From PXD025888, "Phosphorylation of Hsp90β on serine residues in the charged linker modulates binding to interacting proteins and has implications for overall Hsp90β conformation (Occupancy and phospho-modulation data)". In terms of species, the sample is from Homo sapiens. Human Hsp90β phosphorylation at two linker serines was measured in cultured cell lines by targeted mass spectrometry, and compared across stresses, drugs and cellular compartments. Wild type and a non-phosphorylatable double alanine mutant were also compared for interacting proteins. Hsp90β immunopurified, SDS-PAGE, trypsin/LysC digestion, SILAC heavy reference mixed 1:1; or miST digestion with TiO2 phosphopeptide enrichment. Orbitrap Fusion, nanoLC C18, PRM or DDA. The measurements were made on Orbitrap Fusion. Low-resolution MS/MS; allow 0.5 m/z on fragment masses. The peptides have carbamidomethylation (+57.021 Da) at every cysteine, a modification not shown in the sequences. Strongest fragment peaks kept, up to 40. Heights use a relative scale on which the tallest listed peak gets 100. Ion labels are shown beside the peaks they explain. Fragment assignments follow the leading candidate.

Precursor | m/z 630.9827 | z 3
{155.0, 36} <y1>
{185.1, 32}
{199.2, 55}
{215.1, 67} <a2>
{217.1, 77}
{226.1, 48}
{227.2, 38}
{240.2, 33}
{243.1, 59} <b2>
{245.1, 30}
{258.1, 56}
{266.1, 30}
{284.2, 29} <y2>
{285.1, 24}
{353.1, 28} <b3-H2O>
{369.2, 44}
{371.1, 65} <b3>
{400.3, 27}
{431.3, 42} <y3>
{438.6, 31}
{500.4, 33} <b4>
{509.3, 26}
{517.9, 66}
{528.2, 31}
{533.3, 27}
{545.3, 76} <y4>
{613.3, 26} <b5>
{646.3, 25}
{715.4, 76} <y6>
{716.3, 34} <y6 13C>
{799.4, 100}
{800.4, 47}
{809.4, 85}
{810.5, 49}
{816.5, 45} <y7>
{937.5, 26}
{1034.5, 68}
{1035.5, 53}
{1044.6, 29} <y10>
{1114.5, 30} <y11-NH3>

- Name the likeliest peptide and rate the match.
  LEQELFSGGNTGINFEK(+8) - 0.99

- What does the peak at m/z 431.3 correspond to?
  Peak m/z 431.3 -> y3: the last 3 residues (FEK), charge 1+.

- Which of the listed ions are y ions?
  y1, y2, y3, y4, y6, y7 and y10.

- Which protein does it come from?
  ATP-dependent RNA helicase DDX3X (DDX3X, O00571), residues 146 to 162 (shared; other genes: 1).

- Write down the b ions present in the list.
  b2, b3, b4 and b5.